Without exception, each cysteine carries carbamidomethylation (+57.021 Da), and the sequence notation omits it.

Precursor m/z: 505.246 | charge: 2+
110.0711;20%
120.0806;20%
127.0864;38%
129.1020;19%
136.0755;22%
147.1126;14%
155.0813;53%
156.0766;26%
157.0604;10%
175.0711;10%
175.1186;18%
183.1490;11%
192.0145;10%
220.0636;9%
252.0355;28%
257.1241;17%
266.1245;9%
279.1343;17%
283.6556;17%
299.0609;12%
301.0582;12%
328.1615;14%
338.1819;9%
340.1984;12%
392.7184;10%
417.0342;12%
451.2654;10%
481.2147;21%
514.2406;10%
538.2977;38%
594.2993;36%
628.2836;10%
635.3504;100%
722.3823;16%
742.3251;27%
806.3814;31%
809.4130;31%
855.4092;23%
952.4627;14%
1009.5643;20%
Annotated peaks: 156.08 = y1 | 257.12 = y2 | 328.16 = y3 | 514.24 = y4 | 628.28 = y5 | 742.33 = y6 | 855.41 = y7 | 952.46 = y8 | 155.08 = b2 | 127.09 = a2 | 110.07 = Imm-H
Best match: GPLNNWATH
Confidence: secure
Modified residues: none
Formula: C45H64N14O13
Monoisotopic mass: 1008.4777 Da
Share of listed intensity explained: 30%
Bond coverage: 8 of 8
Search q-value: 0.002
Termini: one end was not made by the enzyme
Order not shown by the fragments: none

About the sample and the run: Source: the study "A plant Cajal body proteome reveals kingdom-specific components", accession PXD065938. Sample source (organism): Nicotiana benthamiana. Recorded for this sample: material: leaf nuclear fractions and isolated Cajal bodies; extract: fluorescence-activated sorted nuclei and particles, crosslink reversed; method: label-free, Orbitrap Exploris 480, top20 HCD; pooled peak list. Protease: trypsin. Fragments with a clear isotope pattern were recalculated as singly charged ions.